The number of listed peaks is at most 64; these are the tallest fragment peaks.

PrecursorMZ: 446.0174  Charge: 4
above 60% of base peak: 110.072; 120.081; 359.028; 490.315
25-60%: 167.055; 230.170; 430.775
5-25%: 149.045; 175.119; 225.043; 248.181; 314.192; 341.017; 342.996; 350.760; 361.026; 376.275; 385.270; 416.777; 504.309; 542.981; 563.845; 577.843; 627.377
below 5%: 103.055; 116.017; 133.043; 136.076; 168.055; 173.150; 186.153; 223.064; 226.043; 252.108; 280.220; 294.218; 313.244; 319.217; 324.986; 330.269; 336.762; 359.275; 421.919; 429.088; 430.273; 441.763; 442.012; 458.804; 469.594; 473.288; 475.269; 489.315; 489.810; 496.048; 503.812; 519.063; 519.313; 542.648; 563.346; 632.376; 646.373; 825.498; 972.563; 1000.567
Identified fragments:
m/z 110.072: Imm-H
m/z 120.081: Imm-F
m/z 133.043: Imm-C(cam)
m/z 230.170: intact tag
m/z 252.108: int. HN
m/z 294.218: b1^2
m/z 314.192: y3^2
m/z 350.760: b2^2
m/z 376.275: y1
m/z 430.775: b3^2
m/z 441.763: precursor-NH3^4
m/z 442.012: precursor-NH3^4 M+1
m/z 473.288: y2-NH3
m/z 490.315: y2
m/z 504.309: b4^2
m/z 577.843: b5^2
m/z 627.377: y3
m/z 646.373: b6^2
Peptide: (+229.16)-K(+229.16)LC(+57.02)FFHNK(+229.16) (confidence 0.99)
Molecular formula: C75[13C]12H136N17[15N]3O17S | Intensity explained: 56% | Protein's organism: Canis lupus | Observed mass: 1780.040 Da | Order not shown by the fragments: none

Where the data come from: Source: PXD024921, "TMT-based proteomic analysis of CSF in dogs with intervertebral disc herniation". Source organism: Canis lupus familiaris. The study profiles cerebrospinal fluid proteins in dogs with intervertebral disc herniation and in healthy control dogs, to find disease-related proteins and pathways. Nine affected and six healthy dogs were labelled with TMT 10-plex across two multiplexed experiments, each including a pooled internal standard. Metabolomics was done separately. CSF proteins (35 µg) reduced, alkylated, acetone-precipitated, trypsin-digested, TMT 10-plex labelled with pooled internal standard (131); nano-LC on 50 cm PepMap C18, 120 min gradient, Q Exactive Plus positive DDA Top8. Conditions of this sample: material: cerebrospinal fluid; multiplexed groups: intervertebral disc herniation and healthy control, with pooled internal standard. The protease here was trypsin. Note that the instrument was Q Exactive Plus.